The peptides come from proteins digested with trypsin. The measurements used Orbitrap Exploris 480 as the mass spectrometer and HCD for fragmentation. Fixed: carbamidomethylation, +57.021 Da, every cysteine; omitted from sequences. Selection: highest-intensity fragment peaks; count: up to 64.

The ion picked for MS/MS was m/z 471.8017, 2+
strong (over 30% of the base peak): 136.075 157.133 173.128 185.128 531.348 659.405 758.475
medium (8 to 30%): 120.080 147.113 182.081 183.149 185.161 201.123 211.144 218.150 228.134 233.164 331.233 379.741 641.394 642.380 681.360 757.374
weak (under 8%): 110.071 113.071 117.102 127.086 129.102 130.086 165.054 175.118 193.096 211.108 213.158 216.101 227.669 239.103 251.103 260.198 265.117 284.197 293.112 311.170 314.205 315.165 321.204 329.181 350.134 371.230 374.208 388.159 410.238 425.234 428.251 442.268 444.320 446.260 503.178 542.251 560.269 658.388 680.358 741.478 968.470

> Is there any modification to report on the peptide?
No.

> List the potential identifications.
ALVQSLLAK
Conf.: confident, 99%
Competing matches: none

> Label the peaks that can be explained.
129.102 y(1)-H2O, 130.086 y(1)-NH3, 147.113 y(1), 157.133 a(2), 185.128 b(2), 201.123 y(2)-NH3, 213.158 int LV, 218.150 y(2), 228.134 int VQ, 284.197 b(3), 311.170 int QSL-H2O, 314.205 y(3)-NH3, 315.165 int VQS, 321.204 y(6)-H2O 2+, 329.181 int QSL, 331.233 y(3), 371.230 y(7)-NH3 2+, 379.741 y(7) 2+, 428.251 int LVQS, 442.268 int QSLL, 444.320 y(4), 531.348 y(5), 641.394 y(6)-H2O, 642.380 y(6)-NH3, 659.405 y(6), 758.475 y(7)

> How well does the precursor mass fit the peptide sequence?
Calculation gives m/z 471.8028, hence an error of -2.2 ppm.

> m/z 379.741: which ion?
It is y(7) 2+ at m/z 379.741: the last 7 residues (VQSLLAK), charge 2+.

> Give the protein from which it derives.
ADP-ribosylhydrolase ARH3 (ADPRS, Q9NX46), residues 84 to 92.